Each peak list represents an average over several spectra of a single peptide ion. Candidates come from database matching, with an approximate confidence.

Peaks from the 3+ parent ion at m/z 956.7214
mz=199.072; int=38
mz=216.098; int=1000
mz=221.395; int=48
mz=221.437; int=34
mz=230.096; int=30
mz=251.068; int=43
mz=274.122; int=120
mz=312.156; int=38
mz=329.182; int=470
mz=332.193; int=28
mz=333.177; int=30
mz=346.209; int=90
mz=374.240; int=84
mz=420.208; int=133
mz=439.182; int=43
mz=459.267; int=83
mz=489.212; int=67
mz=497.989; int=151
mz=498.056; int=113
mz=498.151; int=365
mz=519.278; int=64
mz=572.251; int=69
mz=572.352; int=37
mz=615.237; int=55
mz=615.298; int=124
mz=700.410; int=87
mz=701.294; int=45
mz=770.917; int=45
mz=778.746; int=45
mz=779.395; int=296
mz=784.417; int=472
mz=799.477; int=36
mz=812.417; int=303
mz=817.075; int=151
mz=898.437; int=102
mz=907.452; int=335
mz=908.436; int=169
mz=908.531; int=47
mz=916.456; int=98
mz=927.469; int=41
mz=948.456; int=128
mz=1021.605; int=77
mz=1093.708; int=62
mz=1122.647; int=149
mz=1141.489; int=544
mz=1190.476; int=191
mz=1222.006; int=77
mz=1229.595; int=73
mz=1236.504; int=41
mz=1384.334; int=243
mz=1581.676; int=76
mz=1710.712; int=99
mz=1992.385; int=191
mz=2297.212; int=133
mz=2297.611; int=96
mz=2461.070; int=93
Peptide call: SQLC[Carbamidomethyl]PC[Carbamidomethyl]GSAVEYS[Phospho]LC[Carbamidomethyl]C[Carbamidomethyl]HPYVSGEK 85%; or SQLC[Carbamidomethyl]PC[Carbamidomethyl]GS[Phospho]AVEYSLC[Carbamidomethyl]C[Carbamidomethyl]HPYVSGEK 5%
These differ only in where the modification sits.
Chemical formula: C116H179N32O43PS4
Explained intensity: 44%
Source protein: UPF0225 protein YchJ (ychJ, P37052)
Protein positions: 2-25
Organism: Escherichia coli
Residues whose order the peaks leave open: S1-Q2, P5-L14, P18-Y19, G22-K24
Fragment ions, assuming the first:
m/z 199.072: b2-NH3
m/z 216.098: b2
m/z 274.122: internal LC[Carbamidomethyl]
m/z 312.156: b3-NH3
m/z 329.182: b3
m/z 333.177: y3
m/z 420.208: y4
m/z 489.212: b4
m/z 519.278: y5
m/z 572.251: internal PC[Carbamidomethyl]GSAV
m/z 779.395: y7
m/z 898.437: y8-H2O
m/z 916.456: y8
m/z 1141.489: y20-H3PO4++
m/z 1190.476: y20++
m/z 1236.504: y10
m/z 1581.676: y13-H3PO4
m/z 1710.712: y14-H3PO4

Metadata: The origin of the sample is Escherichia coli. Fragmentation type: HCD.